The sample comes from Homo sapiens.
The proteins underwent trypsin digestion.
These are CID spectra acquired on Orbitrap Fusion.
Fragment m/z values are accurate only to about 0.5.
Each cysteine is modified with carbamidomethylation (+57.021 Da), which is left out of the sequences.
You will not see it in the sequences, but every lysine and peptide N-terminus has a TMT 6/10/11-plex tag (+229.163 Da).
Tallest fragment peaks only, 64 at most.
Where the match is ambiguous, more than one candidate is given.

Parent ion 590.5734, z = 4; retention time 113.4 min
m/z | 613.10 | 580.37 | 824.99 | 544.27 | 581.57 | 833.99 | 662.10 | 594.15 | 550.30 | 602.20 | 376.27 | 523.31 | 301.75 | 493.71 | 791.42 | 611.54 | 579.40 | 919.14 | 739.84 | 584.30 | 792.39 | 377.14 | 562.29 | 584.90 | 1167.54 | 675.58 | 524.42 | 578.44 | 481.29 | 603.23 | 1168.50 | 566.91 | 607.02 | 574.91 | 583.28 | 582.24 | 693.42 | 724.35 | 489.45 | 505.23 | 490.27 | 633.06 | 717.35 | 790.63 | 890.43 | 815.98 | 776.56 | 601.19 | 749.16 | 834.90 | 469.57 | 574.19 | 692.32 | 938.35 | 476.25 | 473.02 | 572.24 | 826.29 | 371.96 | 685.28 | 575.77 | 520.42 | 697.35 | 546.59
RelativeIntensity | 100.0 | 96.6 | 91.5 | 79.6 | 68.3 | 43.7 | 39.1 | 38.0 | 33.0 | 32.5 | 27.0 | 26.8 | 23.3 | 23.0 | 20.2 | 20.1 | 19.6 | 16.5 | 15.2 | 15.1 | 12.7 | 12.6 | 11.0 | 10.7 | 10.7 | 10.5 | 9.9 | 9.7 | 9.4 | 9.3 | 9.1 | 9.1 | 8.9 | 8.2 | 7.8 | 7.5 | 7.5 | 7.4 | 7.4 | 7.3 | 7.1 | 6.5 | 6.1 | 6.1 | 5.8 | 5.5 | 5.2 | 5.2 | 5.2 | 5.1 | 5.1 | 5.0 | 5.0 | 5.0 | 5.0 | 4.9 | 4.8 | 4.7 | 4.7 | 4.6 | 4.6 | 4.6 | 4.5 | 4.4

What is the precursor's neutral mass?
Mass (neutral) 2358.264 Da, computed as (m/z − 1.00728) × 4.

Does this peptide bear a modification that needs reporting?
Nope.

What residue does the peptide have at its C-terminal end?
K (lysine).

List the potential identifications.
IRPGEYEQFESTIGFK (99%)

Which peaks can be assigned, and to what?
376.27 y1
481.29 b2-H2O
523.31 y2
524.42 y2 M+1
562.29 y3-H2O
578.44 b3-H2O
579.40 y8++ or b3-NH3
580.37 y3
602.20 b8++
675.58 b9++
693.42 y4
739.84 b10++
776.56 y5-H2O
824.99 b12-H2O++
833.99 b12++
890.43 b13++
919.14 b14++

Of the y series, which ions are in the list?
y1, y2, y3 and y4.